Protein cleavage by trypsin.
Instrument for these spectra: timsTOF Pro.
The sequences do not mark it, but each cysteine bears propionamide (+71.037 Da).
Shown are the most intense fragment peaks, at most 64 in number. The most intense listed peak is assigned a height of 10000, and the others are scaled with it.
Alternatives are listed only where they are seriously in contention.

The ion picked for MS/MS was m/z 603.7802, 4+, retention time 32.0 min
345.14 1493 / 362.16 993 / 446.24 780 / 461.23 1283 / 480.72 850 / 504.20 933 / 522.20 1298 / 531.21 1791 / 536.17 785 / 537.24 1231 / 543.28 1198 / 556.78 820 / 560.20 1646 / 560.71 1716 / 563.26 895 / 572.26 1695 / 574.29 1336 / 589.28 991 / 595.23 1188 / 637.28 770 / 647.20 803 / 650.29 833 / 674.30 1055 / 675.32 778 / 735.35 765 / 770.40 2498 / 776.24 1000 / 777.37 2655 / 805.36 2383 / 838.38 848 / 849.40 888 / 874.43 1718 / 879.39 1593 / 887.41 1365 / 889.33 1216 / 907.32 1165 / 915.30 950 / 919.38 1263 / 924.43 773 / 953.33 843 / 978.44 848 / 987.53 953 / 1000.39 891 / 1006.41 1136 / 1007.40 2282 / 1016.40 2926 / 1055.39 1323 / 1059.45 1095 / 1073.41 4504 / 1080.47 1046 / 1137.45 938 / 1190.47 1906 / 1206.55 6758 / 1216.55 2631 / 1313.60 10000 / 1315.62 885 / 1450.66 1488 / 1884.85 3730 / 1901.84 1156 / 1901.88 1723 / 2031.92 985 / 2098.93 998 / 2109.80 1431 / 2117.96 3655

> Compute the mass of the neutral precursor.
M = (m/z − 1.00728) × 4 = 2411.092 Da.

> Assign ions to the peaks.
461.23 (internal VSHH), 537.24 (y4), 674.30 (y5), 887.41 (y15(2+)), 919.38 (y7), 1006.41 (y8), 1206.55 (p(2+)), 1216.55 (y10), 1313.60 (y11), 1450.66 (y12), 1884.85 (y16-NH3), 1901.88 (y16), 2117.96 (y18)

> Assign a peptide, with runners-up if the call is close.
- FFSEQVSHHPPISACHCESK - near certain

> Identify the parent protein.
Oxysterol-binding protein-related protein 6 (OSBPL6, Q9BZF3), residues 667 to 686.

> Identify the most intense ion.
The annotation at m/z 1313.60 is y11, which stands for the last 11 residues (PPISACHCESK), charge 1+.